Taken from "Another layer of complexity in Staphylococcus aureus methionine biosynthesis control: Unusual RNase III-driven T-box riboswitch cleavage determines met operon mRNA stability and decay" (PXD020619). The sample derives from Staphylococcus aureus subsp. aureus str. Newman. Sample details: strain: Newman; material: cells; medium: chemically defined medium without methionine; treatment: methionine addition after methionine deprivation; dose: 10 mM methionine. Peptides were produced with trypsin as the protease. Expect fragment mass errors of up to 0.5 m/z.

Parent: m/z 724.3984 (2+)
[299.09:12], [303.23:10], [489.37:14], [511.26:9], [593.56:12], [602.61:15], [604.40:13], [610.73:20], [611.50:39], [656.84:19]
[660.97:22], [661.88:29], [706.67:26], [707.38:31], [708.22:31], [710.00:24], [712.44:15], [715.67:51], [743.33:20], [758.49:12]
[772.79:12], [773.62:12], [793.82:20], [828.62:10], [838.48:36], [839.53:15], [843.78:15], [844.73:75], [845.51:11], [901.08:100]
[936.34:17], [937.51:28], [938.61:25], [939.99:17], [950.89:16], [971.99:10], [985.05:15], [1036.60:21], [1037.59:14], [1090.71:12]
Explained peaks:
b3	299.09
y2	303.23
y4	489.37
b5	511.26
y5	604.40
precursor-H2O++	715.67
y7	838.48
y7 M+1	839.53
b8	844.73
y8	937.51
y9	1036.60
y9 M+1	1037.59
Top hit: NIALVVYADGEKR, probability 0.99
Chemical formula: C64H106N18O20; Theoretical neutral mass: 1446.7831 Da; Cleavages seen: 7 of 12; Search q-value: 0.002; Termini: one end was not made by the enzyme; Residues whose order the peaks leave open: N1-A3, Y7-A8, G10-E11, K12-R13